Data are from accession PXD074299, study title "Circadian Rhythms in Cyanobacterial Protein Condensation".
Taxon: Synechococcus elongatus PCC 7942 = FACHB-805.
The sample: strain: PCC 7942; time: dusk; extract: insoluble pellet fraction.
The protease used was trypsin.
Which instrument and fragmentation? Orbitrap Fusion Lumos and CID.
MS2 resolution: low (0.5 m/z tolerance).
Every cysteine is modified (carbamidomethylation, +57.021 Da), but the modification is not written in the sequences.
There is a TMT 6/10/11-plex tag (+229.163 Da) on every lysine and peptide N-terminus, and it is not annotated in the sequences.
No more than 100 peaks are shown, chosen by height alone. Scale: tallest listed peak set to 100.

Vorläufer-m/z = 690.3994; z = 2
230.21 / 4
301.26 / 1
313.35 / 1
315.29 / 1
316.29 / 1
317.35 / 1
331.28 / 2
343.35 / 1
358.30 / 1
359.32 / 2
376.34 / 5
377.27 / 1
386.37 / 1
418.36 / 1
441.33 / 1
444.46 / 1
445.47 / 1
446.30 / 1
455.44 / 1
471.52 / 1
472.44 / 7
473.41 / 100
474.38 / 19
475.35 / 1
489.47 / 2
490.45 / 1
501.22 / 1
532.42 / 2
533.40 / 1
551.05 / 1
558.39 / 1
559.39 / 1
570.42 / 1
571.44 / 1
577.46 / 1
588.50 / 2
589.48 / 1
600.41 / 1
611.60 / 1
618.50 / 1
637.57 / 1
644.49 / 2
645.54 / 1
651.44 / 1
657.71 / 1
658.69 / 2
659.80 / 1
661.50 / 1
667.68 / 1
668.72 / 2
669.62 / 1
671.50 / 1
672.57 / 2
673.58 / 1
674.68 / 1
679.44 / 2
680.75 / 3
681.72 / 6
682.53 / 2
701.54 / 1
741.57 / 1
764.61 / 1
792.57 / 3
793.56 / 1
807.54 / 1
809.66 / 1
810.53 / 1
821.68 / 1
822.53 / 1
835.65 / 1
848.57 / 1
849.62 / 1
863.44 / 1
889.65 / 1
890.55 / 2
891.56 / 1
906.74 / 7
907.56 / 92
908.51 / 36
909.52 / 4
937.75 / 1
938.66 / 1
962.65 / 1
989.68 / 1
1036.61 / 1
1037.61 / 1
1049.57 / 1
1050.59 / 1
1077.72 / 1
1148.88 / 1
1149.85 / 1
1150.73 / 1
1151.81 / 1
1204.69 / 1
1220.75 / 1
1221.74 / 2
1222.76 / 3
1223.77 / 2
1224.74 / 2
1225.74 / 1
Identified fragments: 376.34 (y1 +K); 473.41 (y2 +P); 679.44 (b4); 792.57 (b5 +L); 907.56 (b6 +D); 359.32 (y1-NH3); 890.55 (b6-NH3); 681.72 (prec-H2O 2+); 377.27 (y1 13C); 474.38 (y2 13C); 793.56 (b5 13C); 891.56 (b6-NH3 13C); 908.51 (b6 13C)
Leading candidate: TSNFLDPK, near certain
Mods: only the fixed ones
Chemical formula: C57[13C]8H104N12[15N]2O18
Calculated mass: 1378.7862 Da
Precursor error: -1.4 ppm
Bonds covered: 4 of 7
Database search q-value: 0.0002